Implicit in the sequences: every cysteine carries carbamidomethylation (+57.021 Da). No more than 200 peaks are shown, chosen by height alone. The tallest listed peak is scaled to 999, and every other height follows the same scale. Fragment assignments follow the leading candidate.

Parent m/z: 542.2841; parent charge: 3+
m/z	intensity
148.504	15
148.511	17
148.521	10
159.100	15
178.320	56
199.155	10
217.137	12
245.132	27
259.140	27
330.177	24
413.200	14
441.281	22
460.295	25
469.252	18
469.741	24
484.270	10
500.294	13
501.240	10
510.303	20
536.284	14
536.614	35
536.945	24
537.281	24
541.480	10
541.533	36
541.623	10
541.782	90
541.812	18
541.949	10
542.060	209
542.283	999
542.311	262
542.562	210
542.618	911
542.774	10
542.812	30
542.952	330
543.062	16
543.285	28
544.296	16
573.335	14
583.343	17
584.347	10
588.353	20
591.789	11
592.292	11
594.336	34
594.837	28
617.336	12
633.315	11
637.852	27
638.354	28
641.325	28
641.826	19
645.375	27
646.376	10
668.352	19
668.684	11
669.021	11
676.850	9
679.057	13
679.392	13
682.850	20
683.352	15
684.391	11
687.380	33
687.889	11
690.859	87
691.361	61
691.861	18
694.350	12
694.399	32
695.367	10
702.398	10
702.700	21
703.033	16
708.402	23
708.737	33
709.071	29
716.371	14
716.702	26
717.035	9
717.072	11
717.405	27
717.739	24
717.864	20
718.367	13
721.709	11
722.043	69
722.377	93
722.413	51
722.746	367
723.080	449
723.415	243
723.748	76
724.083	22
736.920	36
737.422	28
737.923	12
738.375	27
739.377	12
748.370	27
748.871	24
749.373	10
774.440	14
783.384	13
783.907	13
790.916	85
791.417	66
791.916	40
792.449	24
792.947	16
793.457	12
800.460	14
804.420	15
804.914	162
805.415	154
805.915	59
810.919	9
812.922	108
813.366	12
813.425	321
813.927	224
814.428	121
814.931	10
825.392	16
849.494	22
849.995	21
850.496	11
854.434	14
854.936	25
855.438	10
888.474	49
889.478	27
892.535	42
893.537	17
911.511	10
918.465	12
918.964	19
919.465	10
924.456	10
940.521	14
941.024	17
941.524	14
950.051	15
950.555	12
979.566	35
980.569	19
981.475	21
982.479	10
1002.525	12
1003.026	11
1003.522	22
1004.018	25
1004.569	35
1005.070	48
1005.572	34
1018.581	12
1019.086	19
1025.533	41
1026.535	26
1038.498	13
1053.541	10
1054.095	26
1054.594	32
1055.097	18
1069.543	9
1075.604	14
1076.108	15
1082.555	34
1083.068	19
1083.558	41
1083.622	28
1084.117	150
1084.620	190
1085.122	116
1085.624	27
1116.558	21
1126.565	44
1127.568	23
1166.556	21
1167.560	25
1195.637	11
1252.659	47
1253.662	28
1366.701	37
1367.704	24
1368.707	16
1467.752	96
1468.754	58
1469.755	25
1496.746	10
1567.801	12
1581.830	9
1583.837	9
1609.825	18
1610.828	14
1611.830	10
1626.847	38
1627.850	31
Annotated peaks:
  617.336 y6
  591.789 y11++
  641.325 y12++ +V
  690.859 y13++ +V
  159.100 z1 +R
  544.296 z5
  738.375 z7 +HG
  924.456 z8 +W
  981.475 z9 +G
  1038.498 z10 +G
  1166.556 z11 +Q
  633.315 z12++ +V
  682.850 z13++ +V
  748.370 z14++ +M
  245.132 b2 +LM
  460.295 c4
  588.353 c5 +Q
  645.375 c6 +G
  702.398 c7 +G
  888.474 c8 +W
  1025.533 c9 +H
  1082.555 c10 +G
  1195.637 c11 +L
  1252.659 c12 +G
  1366.701 c13 +N
  1467.752 c14 +T
  259.140 y2-NH3
  982.479 z9+H
  1167.560 z11+H
  1496.746 z14+H
  217.137 a2
  536.284 precursor-H2O+++
  542.283 precursor+++
  812.922 precursor++
  542.618 precursor+++ isotope
  542.952 precursor+++ 2nd isotope
  543.285 precursor+++ 3rd isotope
  592.292 y11++ isotope
  641.826 y12++ isotope
  646.376 c6 isotope
  683.352 z13++ isotope
  691.361 y13++ isotope
  691.861 y13++ 2nd isotope
  739.377 z7 isotope
  748.871 z14++ isotope
  749.373 z14++ 2nd isotope
  889.478 c8 isotope
  1026.535 c9 isotope
  1083.558 c10 isotope
  1253.662 c12 isotope
  1367.704 c13 isotope
  1368.707 c13 2nd isotope
  1468.754 c14 isotope
  1469.755 c14 2nd isotope
Assignment: LMVVQGGWHGLGNTR (confident, 99%)
Mods: none
Elemental formula: C71H113N23O19S
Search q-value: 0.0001
Order not fixed by the main ion series: none

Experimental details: Experimental condition: organism: Homo sapiens; method: Orbitrap Fusion Lumos, trypsin digest, EThcD. Proteins were digested with trypsin. Fragmentation was carried out by EThcD.